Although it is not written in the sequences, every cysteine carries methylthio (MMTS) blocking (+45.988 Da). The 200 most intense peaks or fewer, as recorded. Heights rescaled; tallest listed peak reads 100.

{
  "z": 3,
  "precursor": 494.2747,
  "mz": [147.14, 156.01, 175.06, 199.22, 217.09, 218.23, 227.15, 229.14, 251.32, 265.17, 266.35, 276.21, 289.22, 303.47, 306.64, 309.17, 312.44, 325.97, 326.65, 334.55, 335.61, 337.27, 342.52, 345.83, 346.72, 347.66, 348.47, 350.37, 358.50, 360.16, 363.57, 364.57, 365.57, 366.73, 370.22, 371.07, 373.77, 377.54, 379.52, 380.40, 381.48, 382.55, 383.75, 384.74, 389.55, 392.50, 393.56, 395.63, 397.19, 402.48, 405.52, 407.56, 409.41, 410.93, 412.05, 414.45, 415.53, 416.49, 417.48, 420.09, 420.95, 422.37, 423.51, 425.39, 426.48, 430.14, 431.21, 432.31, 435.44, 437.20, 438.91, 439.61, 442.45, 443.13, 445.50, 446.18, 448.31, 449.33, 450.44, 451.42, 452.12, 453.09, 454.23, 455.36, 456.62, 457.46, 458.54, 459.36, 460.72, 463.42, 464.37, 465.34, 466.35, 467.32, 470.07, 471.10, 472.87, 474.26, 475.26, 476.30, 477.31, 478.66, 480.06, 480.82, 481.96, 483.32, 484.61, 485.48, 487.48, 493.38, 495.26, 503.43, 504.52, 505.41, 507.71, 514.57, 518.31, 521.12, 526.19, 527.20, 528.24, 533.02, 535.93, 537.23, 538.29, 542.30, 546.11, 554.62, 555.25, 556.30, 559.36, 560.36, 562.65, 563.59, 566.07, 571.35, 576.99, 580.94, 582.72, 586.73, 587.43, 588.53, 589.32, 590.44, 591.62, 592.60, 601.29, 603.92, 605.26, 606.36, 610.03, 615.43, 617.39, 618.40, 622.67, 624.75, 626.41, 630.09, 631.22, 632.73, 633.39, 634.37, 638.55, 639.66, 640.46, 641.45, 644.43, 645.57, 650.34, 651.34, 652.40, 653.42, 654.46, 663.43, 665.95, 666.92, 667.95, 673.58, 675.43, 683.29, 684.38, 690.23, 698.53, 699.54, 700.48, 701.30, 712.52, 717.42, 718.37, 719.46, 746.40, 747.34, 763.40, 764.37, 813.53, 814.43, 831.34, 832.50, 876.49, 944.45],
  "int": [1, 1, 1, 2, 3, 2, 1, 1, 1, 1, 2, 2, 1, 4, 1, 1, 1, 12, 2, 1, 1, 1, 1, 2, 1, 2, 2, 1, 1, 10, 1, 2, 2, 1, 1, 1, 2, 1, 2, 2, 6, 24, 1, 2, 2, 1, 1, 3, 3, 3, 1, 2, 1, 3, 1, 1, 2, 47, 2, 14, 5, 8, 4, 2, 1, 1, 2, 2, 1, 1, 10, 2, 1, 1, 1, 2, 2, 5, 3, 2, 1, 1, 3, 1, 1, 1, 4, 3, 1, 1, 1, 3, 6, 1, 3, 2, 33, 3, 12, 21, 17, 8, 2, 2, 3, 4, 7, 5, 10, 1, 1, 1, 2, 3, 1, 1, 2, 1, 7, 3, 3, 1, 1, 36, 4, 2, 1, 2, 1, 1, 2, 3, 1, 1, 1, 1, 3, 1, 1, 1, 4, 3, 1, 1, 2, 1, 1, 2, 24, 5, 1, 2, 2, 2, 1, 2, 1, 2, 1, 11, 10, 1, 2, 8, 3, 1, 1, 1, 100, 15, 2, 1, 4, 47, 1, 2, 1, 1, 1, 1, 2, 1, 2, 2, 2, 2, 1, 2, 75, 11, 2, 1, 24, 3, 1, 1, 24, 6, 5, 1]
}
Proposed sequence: TDFLQILIDFQK
ID confidence: firm, 99%
Modified residues: none | Chemical formula: C70H109N15O20 | Calculated mass: 1479.7973 Da | Intensity explained: 51% | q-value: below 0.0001 | Order taken from the database: T1-D2, L4-Q5, D9-K12
Ion assignments:
- 217.09: b2
- 325.97: y5^2
- 360.16: b6^2
- 382.55: y6^2
- 416.49: b7^2
- 438.91: y7^2
- 472.87: b8^2
- 537.23: y4
- 538.29: y4 iso1
- 559.36: y9^2
- 605.26: b5
- 606.36: b5 iso1
- 632.73: y10^2
- 650.34: y5
- 651.34: y5 iso1
- 718.37: b6
- 719.46: b6 iso1
- 763.40: y6
- 764.37: y6 iso1
- 831.34: b7
- 832.50: b7 iso1
- 876.49: y7

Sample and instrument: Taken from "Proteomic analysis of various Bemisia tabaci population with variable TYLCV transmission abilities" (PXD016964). Material from Bemisia tabaci was analysed. Experimental condition: material: whole adult insects; medium: cotton seedlings. The digestion used trypsin. Spectra from LTQ Orbitrap Velos. Fragments were measured at unit resolution, so match them within 0.5 m/z.